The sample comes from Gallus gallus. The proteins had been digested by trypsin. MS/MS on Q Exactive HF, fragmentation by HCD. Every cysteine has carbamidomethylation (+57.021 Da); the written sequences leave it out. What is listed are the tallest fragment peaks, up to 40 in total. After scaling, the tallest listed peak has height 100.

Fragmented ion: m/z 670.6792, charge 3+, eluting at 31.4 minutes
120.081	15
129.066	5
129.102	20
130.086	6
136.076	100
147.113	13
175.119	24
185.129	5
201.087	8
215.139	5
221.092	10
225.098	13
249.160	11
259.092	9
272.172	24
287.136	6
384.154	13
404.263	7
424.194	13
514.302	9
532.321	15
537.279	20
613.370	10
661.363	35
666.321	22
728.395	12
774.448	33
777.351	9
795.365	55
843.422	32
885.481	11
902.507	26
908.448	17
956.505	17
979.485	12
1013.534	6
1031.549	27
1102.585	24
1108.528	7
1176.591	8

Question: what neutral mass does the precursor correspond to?
2009.016 Da, i.e. (m/z − 1.00728) × 3.

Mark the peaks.
y1 +R at 175.12; y3 +TK at 404.26; y4 +Q at 532.32; y5 +E at 661.36; y6 +L at 774.45; y7 +Q at 902.51; y8 +E at 1031.55; y9 +A at 1102.59; b2 +HS at 225.10; b4 +QA at 424.19; b5 +I at 537.28; b6 +E at 666.32; b7 +E at 795.37; b8 +L at 908.45; b9 +A at 979.49; b10 +E at 1108.53; y7-NH3 at 885.48; y8-H2O at 1013.53; b7-H2O at 777.35; int AI at 185.13; int AE at 201.09; int EE at 259.09; int SQA at 287.14

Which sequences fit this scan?
HSQAIEELAEQLEQTKR - 99%
Probably mixed in: YGYIDDVIEPR [z=2] - b2 at 221.09; y2 at 272.17; b3 at 384.15; y4 at 514.30; y5 at 613.37; y6 at 728.40; y7 at 843.42; y8 at 956.51; y10 at 1176.59